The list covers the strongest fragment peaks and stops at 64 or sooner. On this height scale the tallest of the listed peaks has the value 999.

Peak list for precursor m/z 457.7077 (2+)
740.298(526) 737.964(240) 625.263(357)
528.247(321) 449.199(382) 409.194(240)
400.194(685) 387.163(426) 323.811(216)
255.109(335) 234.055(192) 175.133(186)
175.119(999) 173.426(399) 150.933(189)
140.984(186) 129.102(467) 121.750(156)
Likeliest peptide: DRDHTDR (good)
Precursor error: +0.7 ppm; Intensity explained: 66%; Bond coverage: 4 of 6; Residues whose order the peaks leave open: R2-D3, H4-T5
Peak labels:
ion	m/z
y1	175.119
y4	528.247
y6^2	400.194
b3	387.163
b5	625.263
b6	740.298
b2-NH3	255.109
parent-NH3^2	449.199
internal RDH	409.194

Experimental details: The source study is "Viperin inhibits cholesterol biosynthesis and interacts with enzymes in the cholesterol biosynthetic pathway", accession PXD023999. This sample is of Homo sapiens origin. Experimental condition: strain: HEK293T; material: cells; genotype: 3x-FLAG empty vector; treatment: anti-FLAG pull-down; extract: anti-FLAG immunoprecipitation. The protein sample was treated with trypsin for digestion. Spectra were recorded on Orbitrap Fusion using HCD fragmentation.